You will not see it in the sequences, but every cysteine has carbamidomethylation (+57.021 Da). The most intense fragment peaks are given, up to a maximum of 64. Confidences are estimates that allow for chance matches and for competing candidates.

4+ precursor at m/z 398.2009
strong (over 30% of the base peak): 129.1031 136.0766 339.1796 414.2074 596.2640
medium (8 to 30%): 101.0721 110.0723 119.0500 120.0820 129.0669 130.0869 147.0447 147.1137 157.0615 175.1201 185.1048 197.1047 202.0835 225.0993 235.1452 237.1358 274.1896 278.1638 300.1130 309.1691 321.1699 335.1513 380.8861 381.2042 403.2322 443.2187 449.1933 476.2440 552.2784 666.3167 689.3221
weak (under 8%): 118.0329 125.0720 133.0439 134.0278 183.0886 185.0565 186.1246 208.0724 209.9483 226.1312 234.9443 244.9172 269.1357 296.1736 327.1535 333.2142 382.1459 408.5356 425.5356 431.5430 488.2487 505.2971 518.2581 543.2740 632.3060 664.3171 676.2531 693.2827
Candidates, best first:
#1 YVSHGATGKGNDQ[+0.9840]VR: 99%
Mods: deamidation on Q13
Formula: C66H104N22O24
Calculated monoisotopic mass: 1588.7594 Da
Precursor error: +9.5 ppm
Intensity explained: 36%
Bonds covered: 11 of 14
Taxon: Homo sapiens
Stretches of unproven order: G5-A6, T7-K9
Peak assignments: [(136.0766, "immonium Y"), (414.2074, "y12+++"), (443.2187, "y13+++"), (552.2784, "y11++"), (689.3221, "y6"), (175.1201, "y1"), (110.0723, "immonium H"), (235.1452, "a2"), (274.1896, "y2"), (476.2440, "y14+++"), (403.2322, "y3"), (488.2487, "y9++"), (518.2581, "y4"), (664.3171, "y13++"), (632.3060, "y5"), (543.2740, "y11-H2O++")]

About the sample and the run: Sample: Homo sapiens. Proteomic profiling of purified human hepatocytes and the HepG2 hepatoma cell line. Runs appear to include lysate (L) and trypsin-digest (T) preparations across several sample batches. The digest was prepared with trypsin. Peptide fragmentation: HCD.